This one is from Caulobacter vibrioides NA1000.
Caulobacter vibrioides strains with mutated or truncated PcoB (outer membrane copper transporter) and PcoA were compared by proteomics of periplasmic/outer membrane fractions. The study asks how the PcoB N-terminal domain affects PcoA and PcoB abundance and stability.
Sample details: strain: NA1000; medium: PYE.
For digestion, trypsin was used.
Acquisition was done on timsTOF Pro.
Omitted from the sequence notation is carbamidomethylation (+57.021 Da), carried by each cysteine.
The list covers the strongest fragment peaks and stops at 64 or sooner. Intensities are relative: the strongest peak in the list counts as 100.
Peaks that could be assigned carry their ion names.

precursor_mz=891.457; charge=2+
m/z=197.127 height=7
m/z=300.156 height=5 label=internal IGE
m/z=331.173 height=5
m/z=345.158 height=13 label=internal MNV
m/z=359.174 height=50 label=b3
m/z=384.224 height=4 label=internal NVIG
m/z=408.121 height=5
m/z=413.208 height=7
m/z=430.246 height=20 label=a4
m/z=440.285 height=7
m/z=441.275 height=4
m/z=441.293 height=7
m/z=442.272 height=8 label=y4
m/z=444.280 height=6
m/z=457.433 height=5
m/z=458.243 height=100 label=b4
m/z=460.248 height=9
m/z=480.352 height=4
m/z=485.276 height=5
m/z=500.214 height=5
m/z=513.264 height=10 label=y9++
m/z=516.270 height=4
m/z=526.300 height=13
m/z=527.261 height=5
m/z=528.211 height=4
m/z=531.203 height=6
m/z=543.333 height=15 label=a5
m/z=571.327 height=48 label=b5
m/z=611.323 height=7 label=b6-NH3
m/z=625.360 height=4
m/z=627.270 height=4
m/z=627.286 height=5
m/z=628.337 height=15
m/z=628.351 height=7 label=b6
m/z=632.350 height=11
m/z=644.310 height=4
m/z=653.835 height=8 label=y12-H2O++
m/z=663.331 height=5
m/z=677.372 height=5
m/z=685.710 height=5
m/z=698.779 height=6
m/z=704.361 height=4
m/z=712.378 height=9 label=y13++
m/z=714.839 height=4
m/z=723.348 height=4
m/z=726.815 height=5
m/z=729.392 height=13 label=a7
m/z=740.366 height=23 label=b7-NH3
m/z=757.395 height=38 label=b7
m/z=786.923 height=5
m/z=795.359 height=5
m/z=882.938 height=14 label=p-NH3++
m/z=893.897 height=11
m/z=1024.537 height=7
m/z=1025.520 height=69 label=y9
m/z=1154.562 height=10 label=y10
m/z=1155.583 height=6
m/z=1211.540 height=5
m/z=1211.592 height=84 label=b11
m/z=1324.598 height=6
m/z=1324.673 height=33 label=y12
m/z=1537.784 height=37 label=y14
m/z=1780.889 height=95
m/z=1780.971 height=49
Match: IMNVIGEPIDEQ(+0.98)GPIR (95%)
Modified residues: deamidation on Q12
Elemental formula: C77H128N20O26S
Explained intensity: 62%
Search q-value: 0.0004
Protein match: ATP synthase subunit beta (atpD, Q9A2V9)
Protein's organism: Caulobacter vibrioides
Order not shown by the fragments: I1-M2, P8-E11, G13-R16